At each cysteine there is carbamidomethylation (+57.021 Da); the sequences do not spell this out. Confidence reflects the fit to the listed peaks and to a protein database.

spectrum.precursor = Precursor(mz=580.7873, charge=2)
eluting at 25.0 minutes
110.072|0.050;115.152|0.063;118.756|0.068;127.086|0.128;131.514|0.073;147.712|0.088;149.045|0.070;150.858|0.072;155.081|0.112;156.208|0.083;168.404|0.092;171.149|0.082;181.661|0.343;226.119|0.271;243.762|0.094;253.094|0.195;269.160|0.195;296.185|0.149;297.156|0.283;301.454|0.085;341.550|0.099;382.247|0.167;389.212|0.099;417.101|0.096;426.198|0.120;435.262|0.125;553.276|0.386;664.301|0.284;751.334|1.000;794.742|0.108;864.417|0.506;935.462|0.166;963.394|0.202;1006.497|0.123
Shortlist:
  GPAAISSGSNSGR, probability 90%
Modifications: none; Elemental formula: C45H77N17O19; Calculated monoisotopic mass: 1159.5582 Da; Error: +1.6 ppm; Explained intensity: 50%; Backbone bonds with an ion: 5 of 12; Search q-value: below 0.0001; From protein: ANTAR domain-containing protein (Rv1772, O06805); Protein positions: 15-27; Neutral mass: 1159.560 Da
Assigned peaks: 127.086 is a2 | 155.081 is b2 | 226.119 is b3 | 269.160 is a4 | 297.156 is b4 | 664.301 is y7 | 751.334 is y8 | 864.417 is y9 | 935.462 is y10 | 1006.497 is y11

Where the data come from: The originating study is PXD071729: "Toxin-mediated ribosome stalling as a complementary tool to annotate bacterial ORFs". The sample was prepared from Mycobacterium tuberculosis H37Rv. The proteins were cleaved with trypsin. Recorded on Orbitrap Eclipse.